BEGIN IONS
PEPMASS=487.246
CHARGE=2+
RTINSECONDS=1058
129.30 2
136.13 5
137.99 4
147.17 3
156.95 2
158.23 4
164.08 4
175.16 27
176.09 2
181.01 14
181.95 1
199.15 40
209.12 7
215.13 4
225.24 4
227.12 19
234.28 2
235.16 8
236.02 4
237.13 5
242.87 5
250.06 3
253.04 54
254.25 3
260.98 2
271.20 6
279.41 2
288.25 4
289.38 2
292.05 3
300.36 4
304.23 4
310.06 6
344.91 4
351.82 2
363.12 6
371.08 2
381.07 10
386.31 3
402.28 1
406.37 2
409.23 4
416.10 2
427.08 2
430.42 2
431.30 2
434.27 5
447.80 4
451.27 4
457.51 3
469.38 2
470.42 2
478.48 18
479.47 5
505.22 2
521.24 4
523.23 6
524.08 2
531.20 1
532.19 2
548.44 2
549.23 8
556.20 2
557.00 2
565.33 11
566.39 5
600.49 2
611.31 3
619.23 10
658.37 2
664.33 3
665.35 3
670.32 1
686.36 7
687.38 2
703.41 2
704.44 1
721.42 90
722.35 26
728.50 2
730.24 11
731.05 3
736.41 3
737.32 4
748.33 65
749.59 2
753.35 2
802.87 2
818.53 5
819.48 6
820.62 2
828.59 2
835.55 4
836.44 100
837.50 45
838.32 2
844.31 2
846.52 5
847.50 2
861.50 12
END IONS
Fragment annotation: y1 at 175.16, y2 at 288.25, y3 at 451.27, y4 at 565.33, y5 at 664.33, y6 at 721.42, y7 at 836.44, b2 at 253.04, b3 at 310.06, b4 at 409.23, b5 at 523.23, b6 at 686.36, y2-NH3 at 271.20, y3-NH3 at 434.27, b2-H2O at 235.16, b3-H2O at 292.05, p-H2O^2 at 478.48, imm(Y) at 136.13, b5 M+1 at 524.08, y4 M+1 at 566.39, b6 M+1 at 687.38, y6 M+1 at 722.35, y7 M+1 at 837.50
Ranking:
* HDGVNYIR, 0.99
Cleavages seen: 7 of 7; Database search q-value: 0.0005; Protein: Junctional adhesion molecule C (Jam3, Q9D8B7); Location: 288-295; Neutral mass: 972.477 Da

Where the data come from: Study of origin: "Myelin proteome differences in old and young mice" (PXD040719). Sample: Mus musculus. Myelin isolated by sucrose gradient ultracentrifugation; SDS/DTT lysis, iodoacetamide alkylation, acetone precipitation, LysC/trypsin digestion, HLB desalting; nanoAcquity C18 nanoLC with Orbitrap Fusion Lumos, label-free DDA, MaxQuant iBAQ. The sample: strain: C57BL/6J; material: sciatic nerve myelin fraction (pooled nerves); extract: myelin isolated by sucrose gradient ultracentrifugation. The peptides come from proteins digested with trypsin. Mass spectrometer Orbitrap Fusion Lumos, fragmentation HCD. The fragment scans are low resolution (about ±0.5 m/z).